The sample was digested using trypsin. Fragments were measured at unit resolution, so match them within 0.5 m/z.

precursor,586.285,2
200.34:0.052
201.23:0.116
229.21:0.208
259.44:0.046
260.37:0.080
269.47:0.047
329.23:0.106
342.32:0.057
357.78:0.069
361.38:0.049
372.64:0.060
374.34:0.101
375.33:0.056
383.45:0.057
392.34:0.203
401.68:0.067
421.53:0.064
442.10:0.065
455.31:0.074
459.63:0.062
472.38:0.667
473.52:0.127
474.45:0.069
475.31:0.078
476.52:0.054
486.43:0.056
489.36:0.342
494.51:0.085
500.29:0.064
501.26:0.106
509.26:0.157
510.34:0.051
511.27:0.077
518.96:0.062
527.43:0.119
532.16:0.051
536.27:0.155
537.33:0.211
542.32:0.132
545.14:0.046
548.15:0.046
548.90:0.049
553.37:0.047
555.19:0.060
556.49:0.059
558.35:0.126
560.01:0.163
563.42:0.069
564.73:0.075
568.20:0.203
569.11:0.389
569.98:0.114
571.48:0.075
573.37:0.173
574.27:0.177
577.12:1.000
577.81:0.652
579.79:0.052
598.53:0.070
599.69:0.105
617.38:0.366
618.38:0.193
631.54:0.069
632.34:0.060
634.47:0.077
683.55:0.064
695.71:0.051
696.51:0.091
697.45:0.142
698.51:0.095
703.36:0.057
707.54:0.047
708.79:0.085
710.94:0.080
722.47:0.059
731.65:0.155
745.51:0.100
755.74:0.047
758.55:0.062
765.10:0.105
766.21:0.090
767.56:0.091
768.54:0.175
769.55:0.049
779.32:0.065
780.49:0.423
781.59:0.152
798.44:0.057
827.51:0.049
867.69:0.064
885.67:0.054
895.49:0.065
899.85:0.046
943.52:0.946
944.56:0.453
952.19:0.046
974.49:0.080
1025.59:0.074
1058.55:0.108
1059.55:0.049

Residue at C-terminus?
K, that is, lysine.

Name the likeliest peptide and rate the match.
LDYYQDNLK
How sure: 99%

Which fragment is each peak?
- 260.37: y2 +LK
- 374.34: y3 +N
- 489.36: y4 +D
- 617.38: y5 +Q
- 780.49: y6 +Y
- 943.52: y7 +Y
- 472.38: y7++
- 1058.55: y8 +D
- 229.21: b2 +LD
- 392.34: b3 +Y
- 798.44: b6 +YQD
- 1025.59: b8 +NL
- 537.33: b4-H2O
- 895.49: b7-NH3
- 201.23: a2
- 577.12: p-H2O++
- 618.38: y5 13C
- 781.59: y6 13C
- 944.56: y7 13C
- 1059.55: y8 13C

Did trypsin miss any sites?
Missed sites: 0.

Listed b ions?
b2, b3, b6 and b8.

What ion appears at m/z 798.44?
The peak at m/z 798.44 comes from b6, that is, the first 6 residues (LDYYQD), charge 1+.

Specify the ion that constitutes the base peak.
m/z 577.12 = p-H2O++; the whole peptide after loss of water.